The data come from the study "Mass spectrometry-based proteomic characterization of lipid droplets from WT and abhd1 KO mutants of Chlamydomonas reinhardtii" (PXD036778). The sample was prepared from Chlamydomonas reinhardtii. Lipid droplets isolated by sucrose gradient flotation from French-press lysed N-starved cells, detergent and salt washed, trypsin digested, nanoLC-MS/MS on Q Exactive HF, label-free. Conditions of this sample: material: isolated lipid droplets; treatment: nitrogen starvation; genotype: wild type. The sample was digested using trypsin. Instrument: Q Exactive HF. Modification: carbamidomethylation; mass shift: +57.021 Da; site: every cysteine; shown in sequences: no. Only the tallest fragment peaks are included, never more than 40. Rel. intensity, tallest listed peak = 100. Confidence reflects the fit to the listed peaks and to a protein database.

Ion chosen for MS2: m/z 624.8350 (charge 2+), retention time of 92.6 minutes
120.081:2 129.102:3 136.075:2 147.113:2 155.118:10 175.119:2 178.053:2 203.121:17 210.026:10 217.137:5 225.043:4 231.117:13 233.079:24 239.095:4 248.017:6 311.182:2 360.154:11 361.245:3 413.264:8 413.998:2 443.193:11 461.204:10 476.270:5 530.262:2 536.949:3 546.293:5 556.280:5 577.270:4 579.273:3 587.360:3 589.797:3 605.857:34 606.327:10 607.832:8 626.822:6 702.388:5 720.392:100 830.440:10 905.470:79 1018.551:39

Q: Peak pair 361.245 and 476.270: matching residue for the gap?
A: Measured gap 115.025 versus residue mass 115.027: a match to aspartate (D).

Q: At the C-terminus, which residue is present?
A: Lysine [K].

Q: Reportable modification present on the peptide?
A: No, none to report.

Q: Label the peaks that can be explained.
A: 147.11 (y1) | 361.25 (y3) | 476.27 (y4) | 720.39 (y6) | 905.47 (y8) | 1018.55 (y9) | 231.12 (b2) | 129.10 (y1-H2O) | 702.39 (y6-H2O) | 830.44 (y7-H2O) | 203.12 (a2) | 360.15 (internal PFD) | 461.20 (internal PFDT) | 120.08 (imm F)

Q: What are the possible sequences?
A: VMIGQPFDTIK, probability 99%